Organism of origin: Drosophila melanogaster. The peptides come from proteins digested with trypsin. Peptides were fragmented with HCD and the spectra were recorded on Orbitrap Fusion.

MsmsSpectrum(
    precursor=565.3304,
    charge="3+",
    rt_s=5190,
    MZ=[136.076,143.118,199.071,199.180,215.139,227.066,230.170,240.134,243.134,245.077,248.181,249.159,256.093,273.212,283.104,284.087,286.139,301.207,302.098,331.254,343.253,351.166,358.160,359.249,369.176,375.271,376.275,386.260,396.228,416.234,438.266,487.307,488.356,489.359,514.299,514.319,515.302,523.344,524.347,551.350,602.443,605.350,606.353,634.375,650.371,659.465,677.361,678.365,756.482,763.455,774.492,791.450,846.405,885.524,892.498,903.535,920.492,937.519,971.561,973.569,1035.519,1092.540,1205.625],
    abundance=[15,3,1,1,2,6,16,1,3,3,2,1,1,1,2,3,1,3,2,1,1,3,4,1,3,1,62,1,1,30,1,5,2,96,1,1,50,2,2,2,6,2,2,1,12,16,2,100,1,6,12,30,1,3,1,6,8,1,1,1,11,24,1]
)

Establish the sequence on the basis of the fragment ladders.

For the precursor at m/z 565.3304 in charge state 3+, the neutral mass is 1692.969 Da.

Start at 19.018 (water plus a proton) and follow the y series from the C-terminus:
y1 376.275: +357.257 = K(+229.16)
y2 489.359: +113.084 = L/I
y3 602.443: +113.084 = L/I
y4 659.465: +57.022 = G
y5 774.492: +115.027 = D
y6 903.535: +129.043 = E
From the last y ion to the whole peptide (MH+): 790.44 = a gap that this step does not resolve

Beginning at a proton (1.007), read the b ions from the N-terminus:
b1 301.207: +300.200 = A with the terminal +229.16
b2 416.234: +115.027 = D
b3 515.302: +99.068 = V
b4 678.365: +163.063 = Y
b5 791.450: +113.085 = L/I
b6 920.492: +129.042 = E
b7 1035.519: +115.027 = D
b8 1092.540: +57.021 = G
b9 1205.625: +113.085 = L/I
Interval from the last b ion to the full peptide (MH+ less H2O): 470.34 = a mass that would fit K(+229.16) + L/I

So the match is [+229.1629]-ADVYIEDGIIK[+229.1629], and its mass works out to 1692.970 Da. The ladders do not distinguish L from I.

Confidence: firm
Peaks accounted for: [(678.37, "b4+"), (489.36, "y2+"), (376.28, "y1+"), (515.30, "b3+"), (416.23, "b2+"), (791.45, "b5+"), (1092.54, "b8+"), (659.47, "y4+"), (230.17, "cleaved tag"), (136.08, "immonium Y"), (774.49, "y5+"), (650.37, "a4+"), (1035.52, "b7+"), (920.49, "b6+"), (602.44, "y3+"), (763.46, "a5+"), (227.07, "int. ED-H2O"), (903.54, "y6+"), (487.31, "a3+"), (358.16, "int. IED"), (885.52, "y6-H2O+"), (245.08, "int. ED"), (284.09, "int. EDG-H2O"), (301.21, "b1+"), (243.13, "int. IE"), (302.10, "int. EDG"), (215.14, "int. IE-CO"), (273.21, "a1+"), (892.50, "a6+"), (286.14, "int. DGI"), (359.25, "y1-NH3+"), (1205.63, "b9+"), (756.48, "y5-H2O+")]